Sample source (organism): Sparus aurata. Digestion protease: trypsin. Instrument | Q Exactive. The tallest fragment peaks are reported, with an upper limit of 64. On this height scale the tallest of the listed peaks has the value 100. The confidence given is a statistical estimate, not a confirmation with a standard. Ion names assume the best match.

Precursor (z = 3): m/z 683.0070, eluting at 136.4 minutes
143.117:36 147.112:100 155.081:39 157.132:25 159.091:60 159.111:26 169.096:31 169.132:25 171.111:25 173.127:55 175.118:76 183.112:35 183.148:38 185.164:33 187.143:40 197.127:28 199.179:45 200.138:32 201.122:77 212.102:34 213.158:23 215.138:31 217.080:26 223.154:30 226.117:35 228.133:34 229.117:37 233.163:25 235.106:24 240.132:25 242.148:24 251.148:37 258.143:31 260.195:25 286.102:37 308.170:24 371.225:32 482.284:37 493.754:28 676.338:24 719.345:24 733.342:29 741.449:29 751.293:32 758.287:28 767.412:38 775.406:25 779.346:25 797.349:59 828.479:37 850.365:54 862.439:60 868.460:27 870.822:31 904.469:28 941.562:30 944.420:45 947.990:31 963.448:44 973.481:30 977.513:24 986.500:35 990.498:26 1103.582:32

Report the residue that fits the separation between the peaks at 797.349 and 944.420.
The observed gap, 147.071, agrees with the residue mass of phenylalanine (F), 147.068.

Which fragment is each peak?
147.112  y1 +K
260.195  y2 +L
676.338  y5 +C[+57.0215]QQ
775.406  y6 +V
862.439  y7 +S
990.498  y8 +Q
1103.582  y9 +I
251.148  b2 +HI
797.349  b7
944.420  b8 +F
371.225  y3-NH3
779.346  b7-H2O
223.154  a2
159.091  imm(W)

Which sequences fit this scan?
HITDGSWFIQSVC[+57.0215]QQLK
Confidence: almost certain

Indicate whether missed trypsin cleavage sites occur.
The peptide contains none.

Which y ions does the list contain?
y1, y2, y5, y6, y7, y8 and y9.

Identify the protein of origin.
Caspase-8-like (LOC115573422, A0A671TW45), residues 324 to 340.